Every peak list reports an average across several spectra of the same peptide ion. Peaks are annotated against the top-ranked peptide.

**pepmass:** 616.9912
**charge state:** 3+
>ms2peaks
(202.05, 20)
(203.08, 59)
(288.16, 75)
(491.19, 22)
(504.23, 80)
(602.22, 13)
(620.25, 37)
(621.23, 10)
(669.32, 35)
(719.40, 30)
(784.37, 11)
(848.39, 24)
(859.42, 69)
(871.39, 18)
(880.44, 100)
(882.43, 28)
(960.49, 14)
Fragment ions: a2 at 203.08 | y5 at 504.23 | b5-H2O at 602.22 | b5 at 620.25 | b5 13C at 621.23 | b8-H2O at 871.39 | y9 at 960.49
Interpretation: TEEIFPATLETISNVGK
Certainty: 60%
Runners-up: nothing close

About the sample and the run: Source organism: Zea mays. The peptide ions were fragmented by HCD. Fragments were measured at unit resolution, so match them within 0.5 m/z.